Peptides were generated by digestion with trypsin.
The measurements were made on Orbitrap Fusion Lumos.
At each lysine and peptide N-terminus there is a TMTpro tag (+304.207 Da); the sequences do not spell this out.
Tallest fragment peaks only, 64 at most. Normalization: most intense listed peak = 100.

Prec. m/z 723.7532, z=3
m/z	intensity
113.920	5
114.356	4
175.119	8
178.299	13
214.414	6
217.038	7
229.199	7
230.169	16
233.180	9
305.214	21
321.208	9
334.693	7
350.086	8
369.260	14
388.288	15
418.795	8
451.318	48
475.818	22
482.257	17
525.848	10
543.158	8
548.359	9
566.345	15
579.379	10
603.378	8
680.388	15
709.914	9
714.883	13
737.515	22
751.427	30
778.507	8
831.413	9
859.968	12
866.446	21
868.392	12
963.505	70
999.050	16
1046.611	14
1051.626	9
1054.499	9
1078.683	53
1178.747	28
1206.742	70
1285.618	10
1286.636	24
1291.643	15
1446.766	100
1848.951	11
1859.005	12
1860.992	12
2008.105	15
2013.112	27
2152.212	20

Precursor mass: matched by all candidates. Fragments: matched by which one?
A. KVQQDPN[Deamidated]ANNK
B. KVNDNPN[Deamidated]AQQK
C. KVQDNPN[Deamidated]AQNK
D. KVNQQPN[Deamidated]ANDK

Option D, KVNQQPN[Deamidated]ANDK.

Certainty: secure, 99%
Peaks accounted for: 305.214 [whole tag] | 369.260 [b(1) 2+] | 418.795 [b(2) 2+] | 451.318 [y(1)] | 475.818 [b(3) 2+] | 482.257 [y(6) 2+] | 566.345 [y(2)] | 680.388 [y(3)] | 709.914 [b(7) 2+] | 737.515 [b(1)] | 751.427 [y(4)] | 859.968 [b(10) 2+] | 866.446 [y(5)] | 963.505 [y(6)] | 1078.683 [b(4)] | 1178.747 [a(5)] | 1206.742 [b(5)]